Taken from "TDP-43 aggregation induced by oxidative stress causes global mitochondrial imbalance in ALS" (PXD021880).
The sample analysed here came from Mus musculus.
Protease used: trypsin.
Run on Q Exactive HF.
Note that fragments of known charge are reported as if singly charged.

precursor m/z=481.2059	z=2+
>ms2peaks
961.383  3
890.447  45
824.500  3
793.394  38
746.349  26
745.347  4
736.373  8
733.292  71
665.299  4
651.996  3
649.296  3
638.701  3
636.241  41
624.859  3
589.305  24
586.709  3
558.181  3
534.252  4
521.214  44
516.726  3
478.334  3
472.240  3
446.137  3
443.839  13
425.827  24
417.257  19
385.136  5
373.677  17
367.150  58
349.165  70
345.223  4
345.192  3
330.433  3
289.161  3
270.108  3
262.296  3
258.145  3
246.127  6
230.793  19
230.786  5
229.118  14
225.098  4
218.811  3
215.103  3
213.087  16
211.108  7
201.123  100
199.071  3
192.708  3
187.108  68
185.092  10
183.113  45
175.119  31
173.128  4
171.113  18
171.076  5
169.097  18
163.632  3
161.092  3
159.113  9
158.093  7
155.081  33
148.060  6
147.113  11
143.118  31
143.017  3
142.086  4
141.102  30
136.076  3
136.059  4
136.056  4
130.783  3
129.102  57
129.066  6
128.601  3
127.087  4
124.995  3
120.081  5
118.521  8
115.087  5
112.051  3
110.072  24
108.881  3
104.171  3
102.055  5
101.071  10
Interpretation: EVPDGDC[+71.0371]R, 90%
PTMs: propionamide on C7; Error: +0.2 ppm; Explained intensity: 37%; Backbone bonds with an ion: 5 of 7; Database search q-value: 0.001; Precursor neutral mass: 960.397 Da; Order not shown by the fragments: E1-V2, G5-D6
Explained peaks: 102.055: a(1); 158.093: y(1)-17; 175.119: y(1); 201.123: a(2); 211.108: b(2)-18; 229.118: b(2); 270.108: int. PDG; 349.165: y(2); 367.150: y(6)^2+; 385.136: int. PDGD; 521.214: y(4); 636.241: y(5); 733.292: y(6)